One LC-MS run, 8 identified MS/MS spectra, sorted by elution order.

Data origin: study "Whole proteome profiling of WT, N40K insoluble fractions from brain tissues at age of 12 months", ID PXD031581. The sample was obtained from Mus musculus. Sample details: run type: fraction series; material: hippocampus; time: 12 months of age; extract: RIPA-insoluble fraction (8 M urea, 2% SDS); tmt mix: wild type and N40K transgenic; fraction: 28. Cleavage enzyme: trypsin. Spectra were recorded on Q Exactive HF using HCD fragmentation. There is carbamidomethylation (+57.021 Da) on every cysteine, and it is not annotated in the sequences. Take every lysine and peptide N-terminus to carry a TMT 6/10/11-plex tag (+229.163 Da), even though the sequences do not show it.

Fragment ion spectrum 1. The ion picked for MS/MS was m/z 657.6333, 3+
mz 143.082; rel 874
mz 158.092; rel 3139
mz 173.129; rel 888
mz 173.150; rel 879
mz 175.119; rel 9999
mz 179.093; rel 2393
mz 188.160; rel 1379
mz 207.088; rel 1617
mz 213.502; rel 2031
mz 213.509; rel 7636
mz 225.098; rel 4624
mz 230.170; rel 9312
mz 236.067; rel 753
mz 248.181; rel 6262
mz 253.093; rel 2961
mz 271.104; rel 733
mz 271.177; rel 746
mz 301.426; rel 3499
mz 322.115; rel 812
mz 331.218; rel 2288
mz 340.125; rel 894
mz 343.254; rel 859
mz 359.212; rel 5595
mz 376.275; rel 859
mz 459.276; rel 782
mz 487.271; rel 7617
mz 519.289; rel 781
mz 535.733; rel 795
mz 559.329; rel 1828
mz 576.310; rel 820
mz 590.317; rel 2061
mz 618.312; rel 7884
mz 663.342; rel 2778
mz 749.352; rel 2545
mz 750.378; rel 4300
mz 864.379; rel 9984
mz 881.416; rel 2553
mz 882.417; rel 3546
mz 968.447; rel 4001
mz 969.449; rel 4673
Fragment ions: 175.119 [y1+], 864.379 [b5+], 230.170 [cleaved tag], 618.312 [b3+], 487.271 [b2+], 359.212 [b1+], 969.449 [y10+ isotope], 225.098 [HS internal], 750.378 [y8+], 968.447 [y10+], 882.417 [y9+ isotope], 158.092 [y1-NH3+], 253.093 [N(+0.98)H internal], 663.342 [y7+], 881.416 [y9+], 749.352 [b4+], 331.218 [a1+], 590.317 [a3+], 207.088 [HS-H2O internal], 340.125 [N(+0.98)HS internal], 576.310 [y6+], 322.115 [N(+0.98)HS-H2O internal], 535.733 [b7-H2O++], 459.276 [a2+], 519.289 [y5+], 271.177 [y2-NH3+]
Best candidate: EQMMN(+0.98)HSMSSGSGSLR at M+2
Estimated probability: 90%
Protein match: Disks large homolog 2 (Dlg2, Q91XM9); Organism: Mus musculus

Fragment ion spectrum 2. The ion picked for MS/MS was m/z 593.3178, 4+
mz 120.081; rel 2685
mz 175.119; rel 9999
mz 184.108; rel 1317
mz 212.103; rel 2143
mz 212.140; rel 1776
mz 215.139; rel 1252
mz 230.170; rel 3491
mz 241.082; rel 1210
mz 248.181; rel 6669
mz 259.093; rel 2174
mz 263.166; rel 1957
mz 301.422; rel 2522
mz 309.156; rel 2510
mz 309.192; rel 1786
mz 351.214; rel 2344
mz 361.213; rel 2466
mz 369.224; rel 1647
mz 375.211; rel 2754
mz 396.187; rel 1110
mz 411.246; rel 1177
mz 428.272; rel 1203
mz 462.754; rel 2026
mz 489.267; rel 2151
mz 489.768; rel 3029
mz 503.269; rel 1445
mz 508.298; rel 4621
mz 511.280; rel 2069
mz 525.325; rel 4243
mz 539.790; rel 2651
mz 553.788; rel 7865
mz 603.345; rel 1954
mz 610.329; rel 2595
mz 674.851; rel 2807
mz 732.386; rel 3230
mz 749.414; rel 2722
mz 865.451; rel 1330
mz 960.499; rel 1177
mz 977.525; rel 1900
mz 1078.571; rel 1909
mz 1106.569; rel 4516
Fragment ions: 175.119 [y1+], 553.788 [b7++], 508.298 [y4-NH3+], 1106.569 [b7+], 525.325 [y4+], 230.170 [cleaved tag], 732.386 [b17+++], 489.768 [b6++ isotope], 674.851 [b9++], 375.211 [b4++], 749.414 [b4+], 120.081 [imm. F], 610.329 [b8++], 309.156 [PPN internal], 351.214 [PPR internal], 259.093 [EE internal], 489.267 [b6++], 212.103 [PN internal], 511.280 [y9++], 462.754 [y8++], 263.166 [y4++], 603.345 [b3-NH3+], 1078.571 [a7+], 977.525 [b6+], 184.108 [PN-CO internal], 241.082 [EE-H2O internal], 428.272 [y3+], 411.246 [y3-NH3+], 960.499 [b6-NH3+], 396.187 [PPNS internal]
Best candidate: RSFEVEEIEPPNSTPPRR at M+1
Estimated probability: 99%
Protein match: Septin-9 (Septin9, Q80UG5); Organism: Mus musculus

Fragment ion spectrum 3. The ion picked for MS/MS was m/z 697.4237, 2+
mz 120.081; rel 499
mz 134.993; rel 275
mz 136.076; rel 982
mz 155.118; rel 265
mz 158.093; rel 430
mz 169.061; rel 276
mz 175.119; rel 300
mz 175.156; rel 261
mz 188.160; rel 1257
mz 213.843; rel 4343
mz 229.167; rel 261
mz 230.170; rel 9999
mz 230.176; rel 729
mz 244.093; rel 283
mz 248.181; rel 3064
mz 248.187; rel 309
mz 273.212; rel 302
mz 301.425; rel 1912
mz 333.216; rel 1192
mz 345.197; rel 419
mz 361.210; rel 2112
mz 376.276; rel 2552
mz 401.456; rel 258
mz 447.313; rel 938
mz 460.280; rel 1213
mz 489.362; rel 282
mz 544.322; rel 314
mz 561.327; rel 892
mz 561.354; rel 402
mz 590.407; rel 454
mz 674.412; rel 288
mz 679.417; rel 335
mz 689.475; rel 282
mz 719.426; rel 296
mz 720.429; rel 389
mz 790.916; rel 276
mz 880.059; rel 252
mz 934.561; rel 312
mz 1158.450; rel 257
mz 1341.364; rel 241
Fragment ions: 230.170 [cleaved tag], 376.276 [y1+], 361.210 [b1+], 460.280 [b2+], 333.216 [a1+], 447.313 [y2+], 561.327 [b3+], 561.354 [y3+], 720.429 [y5+ isotope], 719.426 [y5+], 674.412 [b4+]
Best candidate: MVTLGTNAK at M+1
Estimated probability: 99%
Protein match: E3 ubiquitin-protein ligase TRIM37 (Trim37, Q6PCX9); Organism: Mus musculus

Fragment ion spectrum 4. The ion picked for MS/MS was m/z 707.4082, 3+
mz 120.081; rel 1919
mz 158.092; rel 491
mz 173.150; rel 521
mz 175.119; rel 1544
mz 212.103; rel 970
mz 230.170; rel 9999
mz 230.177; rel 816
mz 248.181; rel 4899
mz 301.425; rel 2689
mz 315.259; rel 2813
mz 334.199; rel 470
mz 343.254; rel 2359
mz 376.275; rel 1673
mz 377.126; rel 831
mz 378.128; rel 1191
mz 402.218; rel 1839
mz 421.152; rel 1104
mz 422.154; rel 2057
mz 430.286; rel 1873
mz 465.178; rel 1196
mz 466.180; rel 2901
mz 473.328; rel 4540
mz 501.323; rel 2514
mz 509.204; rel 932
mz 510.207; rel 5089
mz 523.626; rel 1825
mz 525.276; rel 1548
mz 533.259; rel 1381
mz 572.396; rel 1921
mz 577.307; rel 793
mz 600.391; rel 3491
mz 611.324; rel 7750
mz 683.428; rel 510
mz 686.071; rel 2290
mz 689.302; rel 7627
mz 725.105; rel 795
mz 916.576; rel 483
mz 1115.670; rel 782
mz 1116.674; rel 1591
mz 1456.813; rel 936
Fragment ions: 230.170 [cleaved tag], 473.328 [y2+], 600.391 [b4+], 315.259 [a1+], 501.323 [b3+], 343.254 [b1+], 572.396 [a4+], 430.286 [b2+], 376.275 [y1+], 1116.674 [y9+ isotope], 1115.670 [y9+], 683.428 [b5-CH4SO+], 916.576 [y6+]
Best candidate: ISAVM(+15.99)QEGAASLSRPK at M+1
Estimated probability: 99%
Protein match: Rho GTPase-activating protein 32 (Arhgap32, Q811P8); Organism: Mus musculus

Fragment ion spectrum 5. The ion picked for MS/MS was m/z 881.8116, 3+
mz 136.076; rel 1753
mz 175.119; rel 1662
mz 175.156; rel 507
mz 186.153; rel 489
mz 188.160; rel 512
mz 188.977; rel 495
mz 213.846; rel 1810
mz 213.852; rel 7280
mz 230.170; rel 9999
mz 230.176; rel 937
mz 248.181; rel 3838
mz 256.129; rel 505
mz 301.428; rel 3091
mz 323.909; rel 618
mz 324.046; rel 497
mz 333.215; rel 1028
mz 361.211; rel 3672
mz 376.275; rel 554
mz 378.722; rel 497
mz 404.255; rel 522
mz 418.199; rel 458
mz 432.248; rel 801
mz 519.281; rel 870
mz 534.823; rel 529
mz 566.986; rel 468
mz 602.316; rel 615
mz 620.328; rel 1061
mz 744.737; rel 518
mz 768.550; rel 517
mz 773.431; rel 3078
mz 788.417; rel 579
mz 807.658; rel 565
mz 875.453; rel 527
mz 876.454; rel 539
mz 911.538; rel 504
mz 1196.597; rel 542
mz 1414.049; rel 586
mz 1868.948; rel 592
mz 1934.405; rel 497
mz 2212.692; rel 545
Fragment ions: 230.170 [cleaved tag], 361.211 [b1+], 773.431 [y7+], 136.076 [imm. Y], 175.119 [y1+], 620.328 [b4+], 333.215 [a1+], 519.281 [b3+], 432.248 [b2+], 602.316 [b4-H2O+], 788.417 [b6+], 876.454 [b7+ isotope], 875.453 [b7+], 404.255 [a2+], 256.129 [PAS internal]
Best candidate: MASTPASYGNTTTKPMGLLSR at M+1
Estimated probability: 90%
Protein match: Sec1 family domain-containing protein 1 (Scfd1, Q8BRF7); Organism: Mus musculus

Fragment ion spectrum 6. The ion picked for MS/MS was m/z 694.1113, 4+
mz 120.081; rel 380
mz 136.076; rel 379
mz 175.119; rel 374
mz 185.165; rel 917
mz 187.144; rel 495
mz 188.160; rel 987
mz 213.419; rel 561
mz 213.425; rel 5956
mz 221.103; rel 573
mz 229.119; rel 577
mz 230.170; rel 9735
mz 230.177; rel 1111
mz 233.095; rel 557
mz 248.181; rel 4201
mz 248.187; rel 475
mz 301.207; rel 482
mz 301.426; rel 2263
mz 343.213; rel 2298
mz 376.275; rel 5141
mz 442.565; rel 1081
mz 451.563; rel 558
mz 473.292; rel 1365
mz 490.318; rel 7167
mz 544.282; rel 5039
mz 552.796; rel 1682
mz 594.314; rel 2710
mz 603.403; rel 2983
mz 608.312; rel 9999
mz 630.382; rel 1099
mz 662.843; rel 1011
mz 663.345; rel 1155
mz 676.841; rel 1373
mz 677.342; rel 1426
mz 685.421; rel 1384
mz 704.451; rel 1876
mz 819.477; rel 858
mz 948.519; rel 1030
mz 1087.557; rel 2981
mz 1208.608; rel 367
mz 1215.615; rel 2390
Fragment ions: 608.312 [b9++], 230.170 [cleaved tag], 490.318 [y2+], 376.275 [y1+], 544.282 [b8++], 603.403 [y3+], 1087.557 [b8+], 1215.615 [b9+], 343.213 [b4++], 704.451 [y4+], 677.342 [b10++ isotope], 685.421 [b4+], 676.841 [b10++], 473.292 [y2-NH3+], 948.519 [y6+], 819.477 [y5+], 229.119 [LD internal], 451.563 [b10+++], 301.207 [b1+], 1208.608 [y8+]
Best candidate: ARLDSAEDQHLVEMEDTLNK at M+1
Estimated probability: 99%
Protein match: CAP-Gly domain-containing linker protein 1 (Clip1, Q922J3); Organism: Mus musculus

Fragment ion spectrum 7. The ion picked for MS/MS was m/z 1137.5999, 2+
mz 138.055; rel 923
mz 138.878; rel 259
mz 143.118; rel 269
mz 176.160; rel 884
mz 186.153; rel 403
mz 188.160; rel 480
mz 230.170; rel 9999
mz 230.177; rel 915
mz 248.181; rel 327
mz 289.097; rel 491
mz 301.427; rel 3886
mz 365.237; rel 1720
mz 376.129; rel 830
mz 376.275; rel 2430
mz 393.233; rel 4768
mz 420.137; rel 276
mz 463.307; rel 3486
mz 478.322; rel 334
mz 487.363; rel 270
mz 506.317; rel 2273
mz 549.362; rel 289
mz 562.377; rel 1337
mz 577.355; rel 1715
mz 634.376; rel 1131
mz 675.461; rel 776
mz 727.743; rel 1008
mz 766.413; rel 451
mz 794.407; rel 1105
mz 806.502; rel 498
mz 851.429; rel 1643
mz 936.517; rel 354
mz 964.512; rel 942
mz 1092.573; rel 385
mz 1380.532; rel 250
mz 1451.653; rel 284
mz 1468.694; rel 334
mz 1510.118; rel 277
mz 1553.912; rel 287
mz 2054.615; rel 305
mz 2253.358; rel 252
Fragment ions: 230.170 [cleaved tag], 393.233 [b1+], 463.307 [y2+], 376.275 [y1+], 506.317 [b2+], 365.237 [a1+], 577.355 [b3+], 851.429 [b6+], 562.377 [y3+], 634.376 [b4+], 794.407 [b5+], 964.512 [b7+], 376.129 [QSC internal], 675.461 [y4+], 806.502 [y5+], 289.097 [CQ internal], 766.413 [a5+], 1092.573 [b8+], 936.517 [a7+], 478.322 [a2+], 549.362 [a3+], 420.137 [CQM internal]
Best candidate: YLAGCGLQSCQMLVSK at M+1
Estimated probability: 95%
Protein match: Ryanodine receptor 2 (Ryr2, E9Q401); Organism: Mus musculus

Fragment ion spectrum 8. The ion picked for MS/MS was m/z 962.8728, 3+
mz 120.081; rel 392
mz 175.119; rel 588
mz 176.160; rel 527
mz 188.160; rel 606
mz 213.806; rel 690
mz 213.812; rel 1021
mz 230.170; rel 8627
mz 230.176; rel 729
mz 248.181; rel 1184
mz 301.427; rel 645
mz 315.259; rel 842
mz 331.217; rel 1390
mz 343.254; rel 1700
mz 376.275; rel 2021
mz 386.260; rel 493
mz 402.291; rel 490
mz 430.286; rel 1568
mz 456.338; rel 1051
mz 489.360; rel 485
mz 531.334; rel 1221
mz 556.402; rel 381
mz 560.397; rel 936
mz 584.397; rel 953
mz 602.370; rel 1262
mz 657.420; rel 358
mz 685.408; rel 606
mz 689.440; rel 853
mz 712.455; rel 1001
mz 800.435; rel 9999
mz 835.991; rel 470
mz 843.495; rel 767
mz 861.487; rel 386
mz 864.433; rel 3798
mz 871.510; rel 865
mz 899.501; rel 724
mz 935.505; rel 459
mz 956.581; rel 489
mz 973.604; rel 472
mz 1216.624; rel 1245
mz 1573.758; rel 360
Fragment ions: 230.170 [cleaved tag], 376.275 [y1+], 343.254 [b1+], 1216.624 [y9+], 456.338 [b2+], 712.455 [b4+], 584.397 [b3+], 560.397 [y3+], 689.440 [y4+], 315.259 [a1+], 843.495 [b5+], 956.581 [b6+], 489.360 [y2+], 861.487 [y6+], 556.402 [a3+], 657.420 [b7++]
Best candidate: LLQQMLKPGSDPEEGDEALK at M+1
Estimated probability: 99%
Protein match: Inositol 1,4,5-trisphosphate-gated calcium channel ITPR2 (Itpr2, Q9Z329); Organism: Mus musculus